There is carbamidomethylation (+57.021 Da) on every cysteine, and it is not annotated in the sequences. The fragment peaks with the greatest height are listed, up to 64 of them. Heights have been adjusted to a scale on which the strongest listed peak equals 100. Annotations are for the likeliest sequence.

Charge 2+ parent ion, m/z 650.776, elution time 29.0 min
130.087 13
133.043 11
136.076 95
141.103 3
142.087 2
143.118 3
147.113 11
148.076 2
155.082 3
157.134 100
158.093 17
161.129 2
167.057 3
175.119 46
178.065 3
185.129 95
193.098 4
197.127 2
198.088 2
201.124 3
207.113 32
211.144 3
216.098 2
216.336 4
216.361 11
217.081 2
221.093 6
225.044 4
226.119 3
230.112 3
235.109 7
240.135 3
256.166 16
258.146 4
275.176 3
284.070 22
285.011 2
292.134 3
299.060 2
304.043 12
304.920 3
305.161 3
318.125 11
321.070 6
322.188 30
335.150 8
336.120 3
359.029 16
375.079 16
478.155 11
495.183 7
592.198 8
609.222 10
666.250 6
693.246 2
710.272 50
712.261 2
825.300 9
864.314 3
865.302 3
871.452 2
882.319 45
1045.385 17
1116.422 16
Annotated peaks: 133.043 imm(C(cam)), 136.076 imm(Y), 157.134 a2, 158.093 y1-NH3, 175.119 y1, 185.129 b2, 193.098 internal YG-CO, 198.088 internal TN-H2O, 207.113 internal AY-CO, 216.098 internal TN, 217.081 internal DT, 221.093 internal YG, 235.109 internal AY, 256.166 b3, 318.125 y2-NH3, 321.070 internal CC, 335.150 y2, 336.120 internal YGD, 478.155 y3-NH3, 495.183 y3, 592.198 y4-NH3, 609.222 y4, 693.246 y5-NH3, 710.272 y5, 825.300 y6, 864.314 y7-H2O, 865.302 y7-NH3, 882.319 y7, 1045.385 y8, 1116.422 y9
Peptide: ALAYGDTNCCR
Assignment confidence: 99%
Explained intensity: 76%
Bonds covered: 9 of 10
Protein: C3 and PZP-like alpha-2-macroglobulin domain-containing protein 8 (CPAMD8, Q8IZJ3)
Position in protein: 890-900
Species: Homo sapiens
Order taken from the database: A1-L2

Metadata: Sample source (organism): Homo sapiens. The sample: material: aqueous humor; method: label-free shotgun LC-MS/MS, Q Exactive. Proteins were cut into peptides with trypsin. The data were collected using HCD fragmentation.